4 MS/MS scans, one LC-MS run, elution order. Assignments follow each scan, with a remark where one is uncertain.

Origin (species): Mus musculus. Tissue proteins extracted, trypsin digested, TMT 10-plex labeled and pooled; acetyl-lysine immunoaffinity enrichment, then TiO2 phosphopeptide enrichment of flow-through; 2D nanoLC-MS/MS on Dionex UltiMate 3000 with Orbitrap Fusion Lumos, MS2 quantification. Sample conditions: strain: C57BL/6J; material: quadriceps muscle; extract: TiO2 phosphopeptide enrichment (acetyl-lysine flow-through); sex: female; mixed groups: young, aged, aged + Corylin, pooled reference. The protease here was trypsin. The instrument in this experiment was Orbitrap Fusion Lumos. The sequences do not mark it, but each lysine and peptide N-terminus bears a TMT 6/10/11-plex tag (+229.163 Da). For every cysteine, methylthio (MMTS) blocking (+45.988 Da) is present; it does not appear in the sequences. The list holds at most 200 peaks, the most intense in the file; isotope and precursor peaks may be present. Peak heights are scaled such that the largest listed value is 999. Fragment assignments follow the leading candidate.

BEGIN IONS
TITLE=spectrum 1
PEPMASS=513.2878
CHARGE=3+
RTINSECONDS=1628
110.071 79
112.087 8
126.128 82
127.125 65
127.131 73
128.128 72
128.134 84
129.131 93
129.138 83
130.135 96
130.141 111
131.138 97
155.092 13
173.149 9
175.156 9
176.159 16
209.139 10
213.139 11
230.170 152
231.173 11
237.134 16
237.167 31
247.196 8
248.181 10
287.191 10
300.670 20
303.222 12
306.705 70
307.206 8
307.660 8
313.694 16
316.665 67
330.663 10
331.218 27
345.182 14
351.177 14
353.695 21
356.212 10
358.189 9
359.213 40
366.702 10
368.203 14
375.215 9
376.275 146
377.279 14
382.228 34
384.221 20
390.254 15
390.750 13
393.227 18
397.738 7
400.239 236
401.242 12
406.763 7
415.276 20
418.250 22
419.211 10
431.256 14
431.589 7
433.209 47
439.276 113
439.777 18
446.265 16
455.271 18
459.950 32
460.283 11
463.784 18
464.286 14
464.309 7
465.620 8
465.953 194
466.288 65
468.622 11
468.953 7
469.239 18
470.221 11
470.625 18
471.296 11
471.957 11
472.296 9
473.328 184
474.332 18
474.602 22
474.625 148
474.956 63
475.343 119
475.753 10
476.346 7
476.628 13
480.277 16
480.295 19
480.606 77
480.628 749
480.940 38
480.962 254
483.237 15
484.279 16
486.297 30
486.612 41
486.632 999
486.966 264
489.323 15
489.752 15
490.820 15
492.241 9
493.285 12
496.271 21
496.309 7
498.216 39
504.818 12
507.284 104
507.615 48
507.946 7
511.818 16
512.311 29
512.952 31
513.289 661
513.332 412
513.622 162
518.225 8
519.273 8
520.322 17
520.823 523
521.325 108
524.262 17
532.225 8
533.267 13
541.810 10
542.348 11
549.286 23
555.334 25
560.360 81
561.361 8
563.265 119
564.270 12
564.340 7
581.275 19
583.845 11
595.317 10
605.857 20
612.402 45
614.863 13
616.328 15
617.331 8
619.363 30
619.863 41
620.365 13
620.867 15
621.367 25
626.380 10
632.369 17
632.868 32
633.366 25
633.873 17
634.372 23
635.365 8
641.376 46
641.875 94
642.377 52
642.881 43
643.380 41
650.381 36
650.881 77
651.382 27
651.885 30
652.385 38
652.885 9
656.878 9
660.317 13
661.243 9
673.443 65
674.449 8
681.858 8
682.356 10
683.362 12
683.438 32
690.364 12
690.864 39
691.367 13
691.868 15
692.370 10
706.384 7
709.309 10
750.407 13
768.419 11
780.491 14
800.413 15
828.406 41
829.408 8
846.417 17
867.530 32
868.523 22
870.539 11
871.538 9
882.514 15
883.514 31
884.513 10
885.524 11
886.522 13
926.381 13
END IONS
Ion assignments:
376.28	y(1) +K
473.33	y(2) +P
237.17	y(2)^2+
560.36	y(3) +S
673.44	y(4) +L
415.28	y(5)^2+ +R
520.82	y(7)^2+ +PN
331.22	b(1) +T
498.22	b(2) +S[+79.9663]
709.31	b(4) +PN
433.21	b(5)^2+ +R
489.75	b(6)^2+ +L
533.27	b(7)^2+ +S
542.35	y(3)-H2O
406.76	y(5)-NH3^2+
463.78	y(6)-NH3^2+
555.33	y(8)-H3PO4^2+
595.32	y(8)-H2O^2+
400.24	b(2)-H3PO4
384.22	b(5)-H3PO4^2+
484.28	b(7)-H3PO4^2+
524.26	b(7)-H2O^2+
303.22	a(1)
470.22	a(2)
480.63	p-H3PO4^3+
507.28	p-H2O^3+
513.29	p^3+
368.20	internal-PNR
112.09	R-NH3 immonium
230.17	tag ion
126.13	reporter ion
127.13	reporter ion
127.13	reporter ion
128.13	reporter ion
128.13	reporter ion
129.13	reporter ion
129.14	reporter ion
130.14	reporter ion
130.14	reporter ion
131.14	reporter ion
231.17	tag ion isotope
377.28	y(1) isotope
401.24	b(2)-H3PO4 isotope
464.29	y(6)-NH3^2+ isotope
474.33	y(2) isotope
480.96	p-H3PO4^3+ isotope
507.62	p-H2O^3+ isotope
507.95	p-H2O^3+ 2nd isotope
513.62	p^3+ isotope
521.33	y(7)^2+ isotope
561.36	y(3) isotope
674.45	y(4) isotope
Assignment: TS[+79.9663]PNRLSPK [0.99]

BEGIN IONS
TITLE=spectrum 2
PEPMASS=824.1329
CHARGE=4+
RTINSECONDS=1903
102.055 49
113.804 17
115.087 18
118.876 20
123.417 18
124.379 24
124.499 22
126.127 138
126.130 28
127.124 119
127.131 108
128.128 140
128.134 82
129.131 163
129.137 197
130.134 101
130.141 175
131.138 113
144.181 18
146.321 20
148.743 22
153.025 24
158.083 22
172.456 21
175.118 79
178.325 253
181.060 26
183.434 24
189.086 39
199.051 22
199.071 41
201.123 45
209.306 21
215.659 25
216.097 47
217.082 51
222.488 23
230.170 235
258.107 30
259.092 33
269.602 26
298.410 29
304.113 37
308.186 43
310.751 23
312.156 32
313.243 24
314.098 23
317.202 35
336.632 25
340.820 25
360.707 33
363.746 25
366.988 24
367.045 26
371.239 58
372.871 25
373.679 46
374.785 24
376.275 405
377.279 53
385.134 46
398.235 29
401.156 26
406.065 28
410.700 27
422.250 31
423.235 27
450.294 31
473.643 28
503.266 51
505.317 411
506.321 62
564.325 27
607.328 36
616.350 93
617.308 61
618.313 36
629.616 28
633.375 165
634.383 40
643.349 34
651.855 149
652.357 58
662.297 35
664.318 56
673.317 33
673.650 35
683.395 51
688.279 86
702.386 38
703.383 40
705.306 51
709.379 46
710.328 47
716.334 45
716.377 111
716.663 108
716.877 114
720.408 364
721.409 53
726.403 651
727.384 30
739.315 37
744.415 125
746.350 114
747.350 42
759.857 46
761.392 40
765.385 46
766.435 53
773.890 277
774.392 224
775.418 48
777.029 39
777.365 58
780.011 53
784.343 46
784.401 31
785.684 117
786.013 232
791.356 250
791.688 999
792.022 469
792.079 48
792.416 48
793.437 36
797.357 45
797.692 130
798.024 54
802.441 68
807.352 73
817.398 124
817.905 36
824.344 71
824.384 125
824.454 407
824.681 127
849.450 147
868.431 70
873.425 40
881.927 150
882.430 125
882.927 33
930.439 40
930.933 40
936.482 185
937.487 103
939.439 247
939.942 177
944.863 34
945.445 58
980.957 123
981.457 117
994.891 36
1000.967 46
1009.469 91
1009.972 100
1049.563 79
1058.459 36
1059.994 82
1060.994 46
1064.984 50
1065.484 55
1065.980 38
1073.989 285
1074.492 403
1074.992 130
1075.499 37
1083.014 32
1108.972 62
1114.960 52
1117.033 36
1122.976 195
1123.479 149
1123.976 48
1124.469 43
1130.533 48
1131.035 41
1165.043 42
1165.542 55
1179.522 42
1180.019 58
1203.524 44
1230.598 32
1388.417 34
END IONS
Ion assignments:
376.28	y(1) +K
505.32	y(2) +E
633.38	y(3) +Q
720.41	y(4) +S
360.71	y(4)^2+
849.45	y(5) +E
936.48	y(6) +S
1049.56	y(7) +L
317.20	b(1) +S
503.27	b(3) +GE
617.31	b(4) +N
746.35	b(5) +E
945.45	b(7) +AQ
651.86	b(8)^2+ +K
716.38	b(9)^2+ +E
773.89	b(10)^2+ +D
881.93	b(12)^2+ +SE
939.44	b(13)^2+ +D
1058.46	b(15)^2+ +T[+79.9663]G
1122.98	b(16)^2+ +E
1179.52	b(17)^2+ +L
616.35	y(3)-NH3
308.19	y(3)-H2O^2+
703.38	y(4)-NH3
930.44	b(13)-H2O^2+
980.96	b(14)-H3PO4^2+
1009.47	b(15)-H3PO4^2+
1073.99	b(16)-H3PO4^2+
1130.53	b(17)-H3PO4^2+
189.09	internal-SE-CO
199.07	internal-SE-H2O
201.12	internal-LS
216.10	internal-SQ
217.08	internal-SE
258.11	internal-QE
304.11	internal-SES
102.06	E immonium
230.17	tag ion
126.13	reporter ion
126.13	reporter ion
127.12	reporter ion
127.13	reporter ion
128.13	reporter ion
128.13	reporter ion
129.13	reporter ion
129.14	reporter ion
130.13	reporter ion
130.14	reporter ion
131.14	reporter ion
377.28	y(1) isotope
506.32	y(2) isotope
618.31	b(4) isotope
634.38	y(3) isotope
652.36	b(8)^2+ isotope
716.88	b(9)^2+ isotope
721.41	y(4) isotope
747.35	b(5) isotope
774.39	b(10)^2+ isotope
882.43	b(12)^2+ isotope
882.93	b(12)^2+ 2nd isotope
930.93	b(13)-H2O^2+ isotope
937.49	y(6) isotope
939.94	b(13)^2+ isotope
981.46	b(14)-H3PO4^2+ isotope
1009.97	b(15)-H3PO4^2+ isotope
1074.49	b(16)-H3PO4^2+ isotope
1074.99	b(16)-H3PO4^2+ 2nd isotope
1075.50	b(16)-H3PO4^2+ 3rd isotope
1123.48	b(16)^2+ isotope
1123.98	b(16)^2+ 2nd isotope
1124.47	b(16)^2+ 3rd isotope
1131.04	b(17)-H3PO4^2+ isotope
1180.02	b(17)^2+ isotope
Assignment: SGENEAQKEDSEDT[+79.9663]GELSESQEK [0.90]; SGENEAQKEDS[+79.9663]EDTGELSESQEK [0.10]

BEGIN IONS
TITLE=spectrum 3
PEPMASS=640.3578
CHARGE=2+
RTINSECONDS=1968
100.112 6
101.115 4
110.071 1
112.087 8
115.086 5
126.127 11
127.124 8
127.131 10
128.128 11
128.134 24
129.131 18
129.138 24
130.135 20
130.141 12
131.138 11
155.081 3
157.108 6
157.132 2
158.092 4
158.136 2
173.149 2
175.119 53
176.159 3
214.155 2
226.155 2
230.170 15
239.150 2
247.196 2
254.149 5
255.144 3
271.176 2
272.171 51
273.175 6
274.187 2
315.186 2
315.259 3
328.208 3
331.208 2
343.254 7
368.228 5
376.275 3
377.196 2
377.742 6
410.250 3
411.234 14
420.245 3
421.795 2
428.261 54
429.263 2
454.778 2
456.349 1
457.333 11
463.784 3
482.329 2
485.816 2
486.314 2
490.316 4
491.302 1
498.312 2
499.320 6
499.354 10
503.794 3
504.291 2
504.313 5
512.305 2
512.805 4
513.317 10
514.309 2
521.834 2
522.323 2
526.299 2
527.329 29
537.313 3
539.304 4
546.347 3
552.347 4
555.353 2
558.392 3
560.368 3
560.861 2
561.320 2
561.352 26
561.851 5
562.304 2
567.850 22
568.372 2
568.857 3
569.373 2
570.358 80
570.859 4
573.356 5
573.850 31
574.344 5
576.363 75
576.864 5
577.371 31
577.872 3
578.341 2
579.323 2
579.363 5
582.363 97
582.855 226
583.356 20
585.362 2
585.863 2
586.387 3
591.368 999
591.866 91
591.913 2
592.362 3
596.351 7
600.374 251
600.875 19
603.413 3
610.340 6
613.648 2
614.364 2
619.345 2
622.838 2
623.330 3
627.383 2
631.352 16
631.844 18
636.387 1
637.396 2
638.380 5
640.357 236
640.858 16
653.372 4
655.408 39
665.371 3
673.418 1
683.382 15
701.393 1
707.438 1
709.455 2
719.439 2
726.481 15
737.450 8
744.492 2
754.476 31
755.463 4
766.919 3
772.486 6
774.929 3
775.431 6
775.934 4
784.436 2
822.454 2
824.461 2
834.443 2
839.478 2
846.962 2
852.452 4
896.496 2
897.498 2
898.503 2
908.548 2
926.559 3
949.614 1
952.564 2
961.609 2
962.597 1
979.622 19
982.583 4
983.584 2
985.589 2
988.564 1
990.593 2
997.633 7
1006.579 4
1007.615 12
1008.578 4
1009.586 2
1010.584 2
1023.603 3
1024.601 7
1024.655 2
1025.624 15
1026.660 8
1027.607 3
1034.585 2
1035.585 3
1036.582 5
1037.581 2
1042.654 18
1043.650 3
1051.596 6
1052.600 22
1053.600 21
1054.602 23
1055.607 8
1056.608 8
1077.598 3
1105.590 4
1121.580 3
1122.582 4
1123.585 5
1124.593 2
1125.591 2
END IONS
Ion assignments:
175.12	y(1) +R
274.19	y(2) +V
331.21	y(3) +G
428.26	y(4) +P
527.33	y(5) +V
614.36	y(6) +S
343.25	b(1) +L
499.35	b(2) +R
377.20	b(4)^2+ +S[+79.9663]S
852.45	b(5) +V
1105.59	b(8) +PGV
157.11	y(1)-H2O
158.09	y(1)-NH3
410.25	y(4)-H2O
411.23	y(4)-NH3
596.35	y(6)-H2O
683.38	y(7)-H3PO4
839.48	y(8)-H3PO4
420.25	y(8)-H3PO4^2+
482.33	b(2)-NH3
568.37	b(3)-H3PO4
655.41	b(4)-H3PO4
328.21	b(4)-H3PO4^2+
754.48	b(5)-H3PO4
834.44	b(5)-H2O
377.74	b(5)-H3PO4^2+
908.55	b(7)-H3PO4
454.78	b(7)-H3PO4^2+
1007.62	b(8)-H3PO4
504.31	b(8)-H3PO4^2+
315.26	a(1)
824.46	a(5)
1077.60	a(8)
591.37	p-H3PO4^2+
631.35	p-H2O^2+
631.84	p-NH3^2+
640.36	p^2+
155.08	internal-PG
254.15	internal-VPG
112.09	R-NH3 immonium
230.17	tag ion
126.13	reporter ion
127.12	reporter ion
127.13	reporter ion
128.13	reporter ion
128.13	reporter ion
129.13	reporter ion
129.14	reporter ion
130.14	reporter ion
130.14	reporter ion
131.14	reporter ion
429.26	y(4) isotope
591.87	p-H3PO4^2+ isotope
592.36	p-H3PO4^2+ 2nd isotope
640.86	p^2+ isotope
Assignment: LRS[+79.9663]SVPGVR [0.50]; LRSS[+79.9663]VPGVR [0.50]

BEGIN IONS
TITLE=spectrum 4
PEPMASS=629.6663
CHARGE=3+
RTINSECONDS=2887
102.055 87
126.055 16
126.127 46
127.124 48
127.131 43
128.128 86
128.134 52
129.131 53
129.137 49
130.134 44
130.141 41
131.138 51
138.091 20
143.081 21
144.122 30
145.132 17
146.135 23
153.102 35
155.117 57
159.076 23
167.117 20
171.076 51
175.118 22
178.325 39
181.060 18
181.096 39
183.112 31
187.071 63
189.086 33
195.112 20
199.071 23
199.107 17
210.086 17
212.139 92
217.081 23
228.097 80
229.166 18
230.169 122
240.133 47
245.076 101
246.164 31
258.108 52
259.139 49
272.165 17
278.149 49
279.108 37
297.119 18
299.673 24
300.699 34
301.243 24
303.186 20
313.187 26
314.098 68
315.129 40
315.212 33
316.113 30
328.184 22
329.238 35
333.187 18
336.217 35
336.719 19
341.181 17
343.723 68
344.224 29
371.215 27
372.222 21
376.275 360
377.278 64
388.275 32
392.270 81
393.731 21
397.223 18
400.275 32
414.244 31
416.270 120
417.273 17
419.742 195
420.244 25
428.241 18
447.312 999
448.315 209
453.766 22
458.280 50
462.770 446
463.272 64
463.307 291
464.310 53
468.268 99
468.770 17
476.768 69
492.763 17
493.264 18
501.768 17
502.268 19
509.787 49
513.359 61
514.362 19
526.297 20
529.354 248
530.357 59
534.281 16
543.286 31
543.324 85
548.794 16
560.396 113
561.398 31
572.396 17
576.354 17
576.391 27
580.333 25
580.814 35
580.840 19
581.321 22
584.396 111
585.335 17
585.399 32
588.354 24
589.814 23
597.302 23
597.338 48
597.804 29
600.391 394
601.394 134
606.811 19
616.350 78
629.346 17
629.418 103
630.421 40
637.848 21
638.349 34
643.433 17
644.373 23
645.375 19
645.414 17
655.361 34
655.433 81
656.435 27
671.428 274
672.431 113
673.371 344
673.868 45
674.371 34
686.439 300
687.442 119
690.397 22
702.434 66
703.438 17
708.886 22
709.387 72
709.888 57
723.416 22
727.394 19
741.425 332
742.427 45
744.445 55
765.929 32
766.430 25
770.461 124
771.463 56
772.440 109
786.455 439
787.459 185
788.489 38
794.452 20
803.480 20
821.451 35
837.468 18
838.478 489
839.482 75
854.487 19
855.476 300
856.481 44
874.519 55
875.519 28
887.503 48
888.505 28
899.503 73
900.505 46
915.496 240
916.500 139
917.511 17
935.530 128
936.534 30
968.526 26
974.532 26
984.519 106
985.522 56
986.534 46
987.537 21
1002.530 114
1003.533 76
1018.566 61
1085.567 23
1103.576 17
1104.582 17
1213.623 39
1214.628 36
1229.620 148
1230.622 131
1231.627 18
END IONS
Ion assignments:
175.12	y(1) +R
333.19	y(3) +GT
543.32	y(5) +PL
272.17	y(5)^2+
644.37	y(6) +T
741.43	y(7) +P
371.22	y(7)^2+
838.48	y(8) +P
419.74	y(8)^2+
935.53	y(9) +P
468.27	y(9)^2+
329.24	b(1) +V
259.14	y(2)-NH3
526.30	y(5)-NH3
723.42	y(7)-H2O
821.45	y(8)-NH3
1018.57	y(10)-H3PO4
509.79	y(10)-H3PO4^2+
638.35	y(13)-H3PO4^2+
655.36	b(5)-NH3
854.49	b(7)-H3PO4
301.24	a(1)
230.17	tag ion
126.13	reporter ion
127.12	reporter ion
127.13	reporter ion
128.13	reporter ion
128.13	reporter ion
129.13	reporter ion
129.14	reporter ion
130.13	reporter ion
130.14	reporter ion
131.14	reporter ion
420.24	y(8)^2+ isotope
468.77	y(9)^2+ isotope
645.38	y(6) isotope
742.43	y(7) isotope
839.48	y(8) isotope
936.53	y(9) isotope
Assignment: VQGTGVT[+79.9663]PPPTPLGTR [0.95]